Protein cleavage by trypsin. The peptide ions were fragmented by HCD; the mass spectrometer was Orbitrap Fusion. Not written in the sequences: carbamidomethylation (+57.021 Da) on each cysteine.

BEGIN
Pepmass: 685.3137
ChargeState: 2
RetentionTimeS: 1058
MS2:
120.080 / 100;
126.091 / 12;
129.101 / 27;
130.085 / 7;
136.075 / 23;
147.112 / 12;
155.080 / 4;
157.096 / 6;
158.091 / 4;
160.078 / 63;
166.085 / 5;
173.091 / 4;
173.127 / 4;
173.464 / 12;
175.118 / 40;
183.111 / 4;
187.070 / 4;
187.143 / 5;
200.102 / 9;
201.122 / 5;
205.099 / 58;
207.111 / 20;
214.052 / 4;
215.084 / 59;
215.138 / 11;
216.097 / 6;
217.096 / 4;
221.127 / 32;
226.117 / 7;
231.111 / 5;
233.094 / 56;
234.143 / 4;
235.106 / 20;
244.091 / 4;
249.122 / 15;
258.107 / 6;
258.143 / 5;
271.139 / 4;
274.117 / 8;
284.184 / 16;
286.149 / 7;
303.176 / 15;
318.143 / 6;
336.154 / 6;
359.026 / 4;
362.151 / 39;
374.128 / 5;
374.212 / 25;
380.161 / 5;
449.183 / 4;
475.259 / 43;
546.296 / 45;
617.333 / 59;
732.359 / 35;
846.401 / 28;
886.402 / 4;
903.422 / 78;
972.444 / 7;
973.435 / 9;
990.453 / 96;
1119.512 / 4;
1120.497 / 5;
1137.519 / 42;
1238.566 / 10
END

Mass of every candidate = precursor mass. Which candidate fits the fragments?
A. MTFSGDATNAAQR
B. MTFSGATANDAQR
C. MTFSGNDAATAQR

C, MTFSGNDAATAQR. How many b and y ions match? 10 for A, 10 for B and 14 for C.

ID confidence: 0.99
Assignments: 120.080 = F immonium; 155.080 = int AT-H2O; 158.091 = y_1-NH3; 173.091 = int AT; 175.118 = y_1; 187.070 = int DA; 200.102 = int AQ; 205.099 = a_2; 207.111 = int FS-CO; 215.084 = b_2-H2O; 217.096 = int FS-H2O; 221.127 = int TF-CO; 231.111 = int TF-H2O; 233.094 = b_2; 235.106 = int FS; 249.122 = int TF; 258.107 = int DAA; 286.149 = y_2-NH3; 303.176 = y_2; 318.143 = int TFS-H2O; 336.154 = int TFS; 362.151 = b_3-H2O; 374.128 = int SGND; 374.212 = y_3; 380.161 = b_3; 449.183 = b_4-H2O; 475.259 = y_4; 546.296 = y_5; 617.333 = y_6; 732.359 = y_7; 846.401 = y_8; 886.402 = y_9-NH3; 903.422 = y_9; 972.444 = y_10-H2O; 973.435 = y_10-NH3; 990.453 = y_10; 1119.512 = y_11-H2O; 1120.497 = y_11-NH3; 1137.519 = y_11; 1238.566 = y_12